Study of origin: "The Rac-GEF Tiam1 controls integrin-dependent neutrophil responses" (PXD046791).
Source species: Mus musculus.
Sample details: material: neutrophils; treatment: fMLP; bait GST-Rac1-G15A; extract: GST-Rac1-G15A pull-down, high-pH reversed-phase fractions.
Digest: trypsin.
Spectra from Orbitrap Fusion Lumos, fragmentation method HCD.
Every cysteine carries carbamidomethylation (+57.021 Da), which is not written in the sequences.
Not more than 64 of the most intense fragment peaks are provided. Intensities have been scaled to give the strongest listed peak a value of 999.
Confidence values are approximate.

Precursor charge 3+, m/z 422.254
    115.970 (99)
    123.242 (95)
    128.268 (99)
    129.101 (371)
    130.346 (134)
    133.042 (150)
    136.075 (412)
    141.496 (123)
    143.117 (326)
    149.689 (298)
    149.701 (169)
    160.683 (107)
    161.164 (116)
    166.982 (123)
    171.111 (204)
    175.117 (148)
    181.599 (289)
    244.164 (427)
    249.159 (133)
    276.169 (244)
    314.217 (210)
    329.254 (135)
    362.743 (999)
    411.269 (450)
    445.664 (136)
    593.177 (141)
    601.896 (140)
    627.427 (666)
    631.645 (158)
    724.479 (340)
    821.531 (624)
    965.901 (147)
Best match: AVLCPPPVKKR - 99%
Modifications: only the fixed ones; Chemical formula: C57H101N17O13S; Calculated monoisotopic mass: 1263.7485 Da; Share of listed intensity explained: 50%; Cleavages seen: 5 of 10; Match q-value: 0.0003; Neutral mass: 1263.740 Da; Order not fixed by the main ion series: A1-V2, L3-C4, P7-K10
What each peak is: imm C(cam) (133.04), a2 (143.12), b2 (171.11), y1 (175.12), y5^2 (314.22), y6^2 (362.74), y7^2 (411.27), y5 (627.43), y6 (724.48), y7 (821.53)